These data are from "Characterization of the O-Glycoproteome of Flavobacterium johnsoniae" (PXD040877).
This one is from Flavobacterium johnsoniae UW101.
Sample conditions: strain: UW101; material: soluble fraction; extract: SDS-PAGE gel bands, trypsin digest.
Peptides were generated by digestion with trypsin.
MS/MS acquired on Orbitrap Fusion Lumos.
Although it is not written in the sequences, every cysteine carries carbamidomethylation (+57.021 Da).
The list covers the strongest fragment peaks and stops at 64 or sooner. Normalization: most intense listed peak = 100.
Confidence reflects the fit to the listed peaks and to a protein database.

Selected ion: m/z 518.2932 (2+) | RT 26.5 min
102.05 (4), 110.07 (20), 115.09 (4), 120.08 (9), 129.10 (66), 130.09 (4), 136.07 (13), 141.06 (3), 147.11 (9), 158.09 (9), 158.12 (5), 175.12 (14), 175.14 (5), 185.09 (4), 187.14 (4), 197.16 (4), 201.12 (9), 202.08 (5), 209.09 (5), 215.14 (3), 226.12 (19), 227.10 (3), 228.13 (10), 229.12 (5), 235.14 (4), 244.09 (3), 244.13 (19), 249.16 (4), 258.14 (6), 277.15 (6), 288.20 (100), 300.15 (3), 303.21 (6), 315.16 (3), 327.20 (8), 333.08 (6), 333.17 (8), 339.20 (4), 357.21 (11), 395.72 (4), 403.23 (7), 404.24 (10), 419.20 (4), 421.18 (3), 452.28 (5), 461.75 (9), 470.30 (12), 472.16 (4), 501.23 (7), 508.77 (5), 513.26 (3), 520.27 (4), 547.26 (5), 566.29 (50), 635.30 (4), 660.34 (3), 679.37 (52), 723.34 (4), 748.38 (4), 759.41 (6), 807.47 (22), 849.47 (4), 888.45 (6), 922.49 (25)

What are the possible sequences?
IDKIYDLR
Reliability: very strong

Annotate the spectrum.
y1+ at 175.12, y2+ at 288.20, y3+ at 403.23, y4+ at 566.29, y5+ at 679.37, y6+ at 807.47, y6++ at 404.24, y7+ at 922.49, y7++ at 461.75, b2+ at 229.12, b3+ at 357.21, b4+ at 470.30, b6+ at 748.38, y1-NH3+ at 158.09, y6-NH3++ at 395.72, b3-H2O+ at 339.20, b4-H2O+ at 452.28, a2+ at 201.12, int. DK at 244.13, int. IY-CO at 249.16, int. IY at 277.15, int. DKIY at 520.27, imm(Y) at 136.07

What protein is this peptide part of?
2-succinyl-5-enolpyruvyl-6-hydroxy-3-cyclohexene-1-carboxylate synthase (menD, A5FG67), residues 346 to 353.

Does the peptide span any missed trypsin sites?
Uncut after K3; total 1.